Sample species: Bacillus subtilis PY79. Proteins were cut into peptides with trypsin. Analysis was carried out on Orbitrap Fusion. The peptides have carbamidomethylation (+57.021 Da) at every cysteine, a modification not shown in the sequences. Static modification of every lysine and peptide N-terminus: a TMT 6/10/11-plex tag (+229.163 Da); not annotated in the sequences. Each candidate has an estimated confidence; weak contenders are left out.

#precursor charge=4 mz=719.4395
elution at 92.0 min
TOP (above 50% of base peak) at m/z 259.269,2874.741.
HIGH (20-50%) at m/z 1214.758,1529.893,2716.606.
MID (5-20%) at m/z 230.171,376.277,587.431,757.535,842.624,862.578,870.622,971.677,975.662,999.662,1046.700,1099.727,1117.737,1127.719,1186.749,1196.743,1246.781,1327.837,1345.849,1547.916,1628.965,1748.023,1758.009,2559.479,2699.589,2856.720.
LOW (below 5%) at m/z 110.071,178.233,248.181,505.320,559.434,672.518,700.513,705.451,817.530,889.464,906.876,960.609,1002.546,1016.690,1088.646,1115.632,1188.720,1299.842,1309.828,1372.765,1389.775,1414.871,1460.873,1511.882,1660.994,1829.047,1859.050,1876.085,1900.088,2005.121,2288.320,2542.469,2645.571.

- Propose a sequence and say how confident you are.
  KIGIEQSLSDVEAALKEK 99%

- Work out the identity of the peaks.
  230.171  cleaved tag
376.277  y1
505.320  y2
559.434  a1
587.431  b1
672.518  a2
700.513  b2
757.535  b3
842.624  a4
862.578  y3
870.622  b4
975.662  y4
999.662  b5
1046.700  y5
1099.727  y6-H2O
1117.737  y6
1127.719  b6
1196.743  b7-H2O
1214.758  b7
1246.781  y7
1299.842  a8
1309.828  b8-H2O
1327.837  b8
1345.849  y8
1414.871  b9
1460.873  y9
1511.882  b10-H2O
1529.893  b10
1547.916  y10
1628.965  b11
1660.994  y11
1748.023  y12
1758.009  b12
1829.047  b13
1859.050  y13-NH3
1876.085  y13
1900.088  b14
2005.121  y14
2288.320  y17
2874.741  p